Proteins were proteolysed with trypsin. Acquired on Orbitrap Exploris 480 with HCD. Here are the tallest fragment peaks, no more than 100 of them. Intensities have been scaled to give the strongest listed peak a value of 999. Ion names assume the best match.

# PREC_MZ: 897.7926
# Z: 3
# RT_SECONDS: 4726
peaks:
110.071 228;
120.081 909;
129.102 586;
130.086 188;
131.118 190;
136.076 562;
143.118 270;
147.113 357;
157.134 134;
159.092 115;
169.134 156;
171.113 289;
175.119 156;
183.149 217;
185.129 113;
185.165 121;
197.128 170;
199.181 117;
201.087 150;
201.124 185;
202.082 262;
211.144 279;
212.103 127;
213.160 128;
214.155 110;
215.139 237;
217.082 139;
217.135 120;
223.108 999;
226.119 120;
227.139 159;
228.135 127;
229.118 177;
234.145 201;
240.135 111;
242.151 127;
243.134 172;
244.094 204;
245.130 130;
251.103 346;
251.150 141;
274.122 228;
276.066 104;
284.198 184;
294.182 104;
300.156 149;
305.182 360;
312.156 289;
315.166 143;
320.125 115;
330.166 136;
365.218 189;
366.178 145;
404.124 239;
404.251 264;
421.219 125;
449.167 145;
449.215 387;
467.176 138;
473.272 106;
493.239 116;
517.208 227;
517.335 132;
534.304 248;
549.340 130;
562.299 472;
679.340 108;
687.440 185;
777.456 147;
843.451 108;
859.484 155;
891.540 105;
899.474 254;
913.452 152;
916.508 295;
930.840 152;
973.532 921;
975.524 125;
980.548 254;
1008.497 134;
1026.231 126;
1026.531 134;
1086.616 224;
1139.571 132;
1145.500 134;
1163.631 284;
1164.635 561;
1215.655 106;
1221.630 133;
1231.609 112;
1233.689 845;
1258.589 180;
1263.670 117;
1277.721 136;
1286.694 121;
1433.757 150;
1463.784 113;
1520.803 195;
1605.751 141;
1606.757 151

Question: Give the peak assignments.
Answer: 147.11 (y1 +K), 234.15 (y2 +S), 305.18 (y3 +A), 404.25 (y4 +V), 517.34 (y5 +L), 687.44 (y7 +GL), 859.48 (y9 +GD), 916.51 (y10 +G), 973.53 (y11 +G), 1086.62 (y12 +L), 1215.66 (y13 +E), 1286.69 (y14 +A), 1433.76 (y15 +F), 251.10 (b2 +SY), 467.18 (b4 +SE), 1145.50 (b10), 1258.59 (b11 +I), 1605.75 (b14 +FAE), 129.10 (y1-H2O), 130.09 (y1-NH3), 899.47 (y10-NH3), 320.13 (b3-H2O), 449.17 (b4-H2O), 223.11 (a2), 228.14 (internal-LGG), 284.20 (internal-GLL), 300.16 (internal-EAV), 312.16 (internal-SEL-H2O), 330.17 (internal-SEL), 366.18 (internal-VEH), 110.07 (imm. H), 120.08 (imm. F), 136.08 (imm. Y), 1606.76 (b14 13C)

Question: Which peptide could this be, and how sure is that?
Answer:
1. SYSELEAVEHIFAELGGGDGLLVASK	99%

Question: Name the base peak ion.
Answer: It is a2 at m/z 223.108: the first 2 residues (SY), charge 1+, minus CO.